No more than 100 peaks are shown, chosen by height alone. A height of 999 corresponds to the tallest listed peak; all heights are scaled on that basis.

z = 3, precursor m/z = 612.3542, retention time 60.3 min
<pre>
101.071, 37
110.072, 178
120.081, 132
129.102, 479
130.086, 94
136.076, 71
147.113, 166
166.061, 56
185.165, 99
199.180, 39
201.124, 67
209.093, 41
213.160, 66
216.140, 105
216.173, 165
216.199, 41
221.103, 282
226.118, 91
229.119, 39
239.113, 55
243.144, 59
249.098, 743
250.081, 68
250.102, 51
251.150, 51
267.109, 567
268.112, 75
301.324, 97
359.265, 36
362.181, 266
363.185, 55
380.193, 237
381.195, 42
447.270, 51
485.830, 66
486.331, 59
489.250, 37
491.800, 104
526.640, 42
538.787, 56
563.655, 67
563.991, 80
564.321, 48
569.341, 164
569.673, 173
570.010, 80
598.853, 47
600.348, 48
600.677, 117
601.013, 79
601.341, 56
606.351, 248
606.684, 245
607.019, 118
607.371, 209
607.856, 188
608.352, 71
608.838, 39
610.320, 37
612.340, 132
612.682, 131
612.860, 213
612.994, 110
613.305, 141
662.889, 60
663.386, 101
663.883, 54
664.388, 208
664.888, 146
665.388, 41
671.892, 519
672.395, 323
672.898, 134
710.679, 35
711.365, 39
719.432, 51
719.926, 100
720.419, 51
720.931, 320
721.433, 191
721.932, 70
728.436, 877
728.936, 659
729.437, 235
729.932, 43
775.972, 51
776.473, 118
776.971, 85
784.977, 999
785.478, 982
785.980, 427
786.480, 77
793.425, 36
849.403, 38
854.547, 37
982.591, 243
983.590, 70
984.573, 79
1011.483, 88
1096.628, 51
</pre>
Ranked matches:
1. EHLIENEVSILRRVK | strong
Modifications: none | Molecular formula: C80H139N25O24 | Calculated mass: 1834.0425 Da | Mass error: -0.9 ppm | Backbone bonds with an ion: 7 of 14 | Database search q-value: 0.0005 | Measured neutral mass: 1834.041 Da | Order not shown by the fragments: N6-E7, V8-V14
Peaks accounted for:
147.113  y_1
485.830  y_8^2+
607.371  y_10^2+
671.892  y_11^2+
728.436  y_12^2+
784.977  y_13^2+
569.341  y_14^3+
267.109  b_2
380.193  b_3
129.102  y_1-H2O
130.086  y_1-NH3
598.853  y_10-NH3^2+
662.889  y_11-H2O^2+
663.386  y_11-NH3^2+
719.432  y_12-H2O^2+
719.926  y_12-NH3^2+
775.972  y_13-H2O^2+
249.098  b_2-H2O
362.181  b_3-H2O
239.113  a_2
606.351  precursor-H2O^3+
201.124  internal SI
229.119  internal EV
251.150  internal HL
110.072  imm(H)
250.102  b_2-H2O 13C
268.112  b_2 13C
363.185  b_3-H2O 13C
381.195  b_3 13C
486.331  y_8^2+ 13C
569.673  y_14^3+ 13C
570.010  y_14^3+ 13C2
606.684  precursor-H2O^3+ 13C
607.019  precursor-H2O^3+ 13C2
663.883  y_11-NH3^2+ 13C
672.395  y_11^2+ 13C
672.898  y_11^2+ 13C2
728.936  y_12^2+ 13C
729.437  y_12^2+ 13C2
729.932  y_12^2+ 13C3
785.478  y_13^2+ 13C
785.980  y_13^2+ 13C2
786.480  y_13^2+ 13C3

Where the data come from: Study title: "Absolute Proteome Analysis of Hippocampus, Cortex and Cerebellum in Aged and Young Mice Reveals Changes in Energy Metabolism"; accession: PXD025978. Sample origin: Mus musculus. Recorded for this sample: strain: C57BL/10J; extract: SDS lysate, MED FASP LysC and trypsin digest. The peptides come from proteins digested with trypsin. Fragment spectra were generated by HCD and measured on Q Exactive HF.